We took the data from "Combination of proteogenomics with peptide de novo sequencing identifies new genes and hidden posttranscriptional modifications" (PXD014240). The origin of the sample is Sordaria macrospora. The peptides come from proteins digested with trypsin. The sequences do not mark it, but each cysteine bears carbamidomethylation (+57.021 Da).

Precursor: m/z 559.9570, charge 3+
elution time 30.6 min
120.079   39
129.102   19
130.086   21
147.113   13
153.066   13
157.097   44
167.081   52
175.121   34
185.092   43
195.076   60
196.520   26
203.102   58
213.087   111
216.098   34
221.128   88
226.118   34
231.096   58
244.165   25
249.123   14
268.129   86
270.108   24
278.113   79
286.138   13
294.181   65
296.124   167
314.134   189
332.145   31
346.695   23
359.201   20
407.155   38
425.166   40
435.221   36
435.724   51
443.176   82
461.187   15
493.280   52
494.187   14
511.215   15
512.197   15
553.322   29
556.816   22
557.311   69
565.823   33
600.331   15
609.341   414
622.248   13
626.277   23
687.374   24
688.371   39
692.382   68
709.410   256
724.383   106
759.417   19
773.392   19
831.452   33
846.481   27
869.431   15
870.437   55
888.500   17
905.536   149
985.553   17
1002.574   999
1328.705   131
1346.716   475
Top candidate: [Acetyl]-STTESQPPVPPRPSR (prob. 99%)
Modified residues: acetylation on the N-terminus; Elemental formula: C71H116N22O25; Monoisotopic mass: 1676.8482 Da; Mass error: +0.6 ppm; Bonds covered: 9 of 14; Protein: Altered inheritance of mitochondria protein 21 (SMACR_03393, A0A8S8ZTY2); Protein positions: 2-16; Order not shown by the fragments: S1-T2, P8-V9, P10-R12, P13-S14
Marked peaks:
120.079   39 "?"
129.102   19 "?"
130.086   21 "?"
147.113   13 "?"
153.066   13 "?"
157.097   44 "internal-PS-CO"
167.081   52 "internal-PS-H2O"
175.121   34 "y1"
185.092   43 "internal-PS"
195.076   60 "?"
196.520   26 "?"
203.102   58 "a2"
213.087   111 "b2-H2O"
216.098   34 "internal-SQ"
221.128   88 "?"
226.118   34 "internal-QP"
231.096   58 "b2"
244.165   25 "?"
249.123   14 "?"
268.129   86 "?"
270.108   24 "?"
278.113   79 "?"
286.138   13 "?"
294.181   65 "internal-PPV"
296.124   167 "?"
314.134   189 "b3-H2O"
332.145   31 "b3"
346.695   23 "y6-NH3^2+"
359.201   20 "y3"
407.155   38 "?"
425.166   40 "?"
435.221   36 "?"
435.724   51 "?"
443.176   82 "b4-H2O"
461.187   15 "b4"
493.280   52 "y9-NH3^2+"
494.187   14 "?"
511.215   15 "?"
512.197   15 "?"
553.322   29 "?"
556.816   22 "y10-H2O^2+"
557.311   69 "y10-NH3^2+"
565.823   33 "y10^2+"
600.331   15 "y11-H2O^2+"
609.341   414 "y11^2+"
622.248   13 "?"
626.277   23 "?"
687.374   24 "?"
688.371   39 "?"
692.382   68 "y6-NH3"
709.410   256 "y6"
724.383   106 "y13^2+"
759.417   19 "?"
773.392   19 "?"
831.452   33 "?"
846.481   27 "?"
869.431   15 "?"
870.437   55 "?"
888.500   17 "y8-NH3"
905.536   149 "y8"
985.553   17 "y9-NH3"
1002.574   999 "y9"
1328.705   131 "y12-H2O"
1346.716   475 "y12"